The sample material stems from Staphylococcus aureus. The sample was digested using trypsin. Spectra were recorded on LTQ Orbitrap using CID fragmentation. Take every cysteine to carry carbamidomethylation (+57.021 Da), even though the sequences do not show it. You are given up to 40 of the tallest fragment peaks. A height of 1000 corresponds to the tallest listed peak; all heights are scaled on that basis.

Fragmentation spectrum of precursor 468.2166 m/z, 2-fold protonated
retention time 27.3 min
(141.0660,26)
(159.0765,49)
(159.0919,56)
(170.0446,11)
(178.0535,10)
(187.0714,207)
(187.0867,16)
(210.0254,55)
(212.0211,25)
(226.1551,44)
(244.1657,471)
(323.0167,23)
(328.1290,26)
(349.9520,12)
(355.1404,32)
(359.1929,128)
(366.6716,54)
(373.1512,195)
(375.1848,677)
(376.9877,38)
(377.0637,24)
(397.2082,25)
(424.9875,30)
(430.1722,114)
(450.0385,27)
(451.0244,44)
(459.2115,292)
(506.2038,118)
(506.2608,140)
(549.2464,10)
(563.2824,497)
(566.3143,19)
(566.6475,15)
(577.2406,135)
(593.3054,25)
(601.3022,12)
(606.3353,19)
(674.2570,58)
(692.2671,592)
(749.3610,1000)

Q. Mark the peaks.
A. 244.17 y2+, 359.19 y3+, 506.26 y4+, 563.28 y5+, 749.36 y6+, 375.18 y6++, 187.07 b2+, 373.15 b3+, 430.17 b4+, 577.24 b5+, 692.27 b6+, 226.16 y2-H2O+, 366.67 y6-NH3++, 355.14 b3-H2O+, 674.26 b6-H2O+, 159.08 a2+, 549.25 a5+, 459.21 precursor-H2O++, 506.20 WGFD internal, 159.09 imm(W)

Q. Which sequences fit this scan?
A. GEWGFDPK, 0.99

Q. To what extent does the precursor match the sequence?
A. The error is +0.2 ppm relative to the theoretical m/z of 468.2165.

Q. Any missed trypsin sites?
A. No site was missed.